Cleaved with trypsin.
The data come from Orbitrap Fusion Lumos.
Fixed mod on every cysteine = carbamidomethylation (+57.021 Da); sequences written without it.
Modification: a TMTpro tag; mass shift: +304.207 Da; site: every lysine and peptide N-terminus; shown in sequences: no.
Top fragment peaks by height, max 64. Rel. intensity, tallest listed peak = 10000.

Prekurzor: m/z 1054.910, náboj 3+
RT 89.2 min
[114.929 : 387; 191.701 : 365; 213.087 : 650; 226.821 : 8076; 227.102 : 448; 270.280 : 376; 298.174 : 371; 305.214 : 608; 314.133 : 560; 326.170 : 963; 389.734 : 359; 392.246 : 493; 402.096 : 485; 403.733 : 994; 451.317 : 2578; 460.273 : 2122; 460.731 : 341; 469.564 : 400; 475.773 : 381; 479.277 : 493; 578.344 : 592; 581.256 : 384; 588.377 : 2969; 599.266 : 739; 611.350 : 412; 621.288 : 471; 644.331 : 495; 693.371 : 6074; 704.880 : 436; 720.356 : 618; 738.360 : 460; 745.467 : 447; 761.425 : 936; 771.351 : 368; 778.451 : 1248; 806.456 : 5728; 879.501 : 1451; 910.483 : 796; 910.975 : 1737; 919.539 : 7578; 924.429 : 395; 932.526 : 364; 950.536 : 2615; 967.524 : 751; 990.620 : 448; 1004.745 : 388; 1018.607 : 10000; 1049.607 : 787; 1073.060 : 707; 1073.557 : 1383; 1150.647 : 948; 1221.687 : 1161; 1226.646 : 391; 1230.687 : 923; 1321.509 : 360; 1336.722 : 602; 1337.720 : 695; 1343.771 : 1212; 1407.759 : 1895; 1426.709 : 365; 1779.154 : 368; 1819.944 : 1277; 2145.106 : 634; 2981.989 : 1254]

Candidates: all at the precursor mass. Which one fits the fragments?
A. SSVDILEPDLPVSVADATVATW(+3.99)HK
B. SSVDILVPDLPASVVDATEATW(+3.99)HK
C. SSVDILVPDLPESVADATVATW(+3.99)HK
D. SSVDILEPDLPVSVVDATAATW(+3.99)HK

(C)
Series b and y, matched ions: 19 for A, 20 for B, 26 for C and 14 for D.

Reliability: 90%
Fragment matches:
213.087: PD internal
227.102: PE internal
305.214: whole tag
314.133: PES internal
326.170: PDL internal
389.734: y(3)^2
392.246: b(1)
451.317: y(1)
475.773: y(5)^2
479.277: b(2)
578.344: b(3)
588.377: y(2)
599.266: PESVAD internal
611.350: y(8)^2
693.371: b(4)
761.425: y(3)-NH3
778.451: y(3)
806.456: b(5)
879.501: y(4)
910.483: y(14)^2
919.539: b(6)
932.526: y(5)-H2O
950.536: y(5)
1018.607: b(7)
1049.607: y(6)
1073.060: y(17)^2
1073.557: y(17)^2 iso1
1150.647: y(7)
1221.687: y(8)
1230.687: b(9)
1336.722: y(9)
1337.720: y(9) iso1
1343.771: b(10)
1407.759: y(10)
1819.944: y(14)
2145.106: y(17)